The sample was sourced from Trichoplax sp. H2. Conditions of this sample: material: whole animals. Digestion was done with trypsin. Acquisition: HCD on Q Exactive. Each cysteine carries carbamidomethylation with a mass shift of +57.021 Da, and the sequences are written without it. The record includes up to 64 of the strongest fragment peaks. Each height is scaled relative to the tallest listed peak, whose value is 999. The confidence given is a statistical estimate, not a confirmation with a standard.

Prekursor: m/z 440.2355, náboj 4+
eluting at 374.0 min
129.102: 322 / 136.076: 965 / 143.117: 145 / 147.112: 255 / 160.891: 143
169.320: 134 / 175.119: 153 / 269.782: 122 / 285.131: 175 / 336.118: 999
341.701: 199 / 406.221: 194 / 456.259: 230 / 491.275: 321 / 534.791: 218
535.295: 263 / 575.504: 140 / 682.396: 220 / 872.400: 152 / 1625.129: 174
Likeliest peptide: YGDLQISAVEHELRK 0.90
Modified residues: none
Error: +1.2 ppm
Intensity explained: 72%
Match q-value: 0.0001
Protein match: Transporter (TRIADDRAFT_38332, B3S9D9)
Order not fixed by the main ion series: Y1-D3, L4-I6, A8-V9, H11-R14
Assignments: 147.112 is y1; 682.396 is y5; 341.701 is y5(2+); 406.221 is y6(2+); 491.275 is y8(2+); 534.791 is y9(2+); 336.118 is b3; 129.102 is y1-H2O; 136.076 is Imm-Y; 535.295 is y9(2+) isotope